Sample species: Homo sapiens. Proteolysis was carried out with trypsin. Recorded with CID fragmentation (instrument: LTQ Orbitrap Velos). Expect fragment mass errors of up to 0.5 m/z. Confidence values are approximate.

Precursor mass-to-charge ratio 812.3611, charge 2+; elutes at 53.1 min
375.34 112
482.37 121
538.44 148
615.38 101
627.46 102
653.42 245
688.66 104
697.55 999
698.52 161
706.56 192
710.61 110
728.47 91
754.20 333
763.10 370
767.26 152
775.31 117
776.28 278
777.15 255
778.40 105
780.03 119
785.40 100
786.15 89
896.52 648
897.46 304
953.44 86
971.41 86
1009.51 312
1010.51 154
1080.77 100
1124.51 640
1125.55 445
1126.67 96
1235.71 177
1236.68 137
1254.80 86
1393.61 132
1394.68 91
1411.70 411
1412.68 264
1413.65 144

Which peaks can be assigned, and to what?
{"y3 +IDK": 375.34, "y4 +Y": 538.44, "y5 +D": 653.42, "y6 +Y[+79.9663]": 896.52, "y7 +L": 1009.51, "y8 +D": 1124.51, "y9++ +E": 627.46, "y11 +GT": 1411.70, "y11++": 706.56, "y12++ +L": 763.10, "b6": 615.38, "b7 +L": 728.47, "b8 +Y[+79.9663]": 971.41, "y11-H2O": 1393.61, "y11-H2O++": 697.55, "b5-H2O": 482.37, "b8-H2O": 953.44, "y6 M+1": 897.46, "y7 M+1": 1010.51, "y8 M+1": 1125.55, "y11 M+1": 1412.68}

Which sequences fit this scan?
VLGTEDLY[+79.9663]DYIDK (99%)

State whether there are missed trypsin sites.
None present.

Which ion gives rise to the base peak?
Peak m/z 697.55 -> y11-H2O++: the last 11 residues (GTEDLYDYIDK), charge 2+ after loss of water.

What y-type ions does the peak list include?
y3, y4, y5, y6, y7, y8, y9, y11 and y12.

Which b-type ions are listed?
b6, b7 and b8.